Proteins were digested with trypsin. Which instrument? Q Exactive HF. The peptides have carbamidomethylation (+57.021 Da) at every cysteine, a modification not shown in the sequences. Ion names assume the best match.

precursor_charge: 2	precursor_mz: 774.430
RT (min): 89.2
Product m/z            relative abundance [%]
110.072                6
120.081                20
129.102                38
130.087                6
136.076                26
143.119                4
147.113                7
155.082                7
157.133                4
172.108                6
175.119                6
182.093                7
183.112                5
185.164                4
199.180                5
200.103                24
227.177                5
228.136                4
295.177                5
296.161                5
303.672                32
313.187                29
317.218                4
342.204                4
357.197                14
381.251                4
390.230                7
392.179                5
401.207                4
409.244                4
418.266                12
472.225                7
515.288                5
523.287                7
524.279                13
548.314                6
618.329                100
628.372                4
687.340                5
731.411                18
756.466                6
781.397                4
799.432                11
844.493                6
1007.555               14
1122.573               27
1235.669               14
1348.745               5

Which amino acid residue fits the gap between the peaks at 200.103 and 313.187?
Subtraction gives 113.084, which matches the residue mass of leucine or isoleucine (L/I) (113.084).

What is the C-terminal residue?
K, lysine.

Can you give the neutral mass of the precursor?
1546.845 Da, calculated as (m/z − 1.00728) × 2.

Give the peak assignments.
147.11: y1
390.23: y3
618.33: y5
731.41: y6
844.49: y7
1007.56: y8
1122.57: y9
1235.67: y10
1348.75: y11
200.10: b2
313.19: b3
129.10: y1-H2O
130.09: y1-NH3
182.09: b2-H2O
295.18: b3-H2O
296.16: b3-NH3
409.24: b4-NH3
523.29: b5-H2O
524.28: b5-NH3
687.34: b6-NH3
799.43: b7-H2O
172.11: a2
199.18: LI-CO internal
227.18: LI internal
342.20: LID internal
357.20: PMK internal
392.18: IDY internal
472.23: PMKD internal
136.08: immonium Y

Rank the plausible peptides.
* QALIDYLIPMKDK, probability 99%

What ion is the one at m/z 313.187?
It is b3 at m/z 313.187: the first 3 residues (QAL), charge 1+.

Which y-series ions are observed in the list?
y1, y3, y5, y6, y7, y8, y9, y10 and y11.

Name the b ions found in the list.
b2 and b3.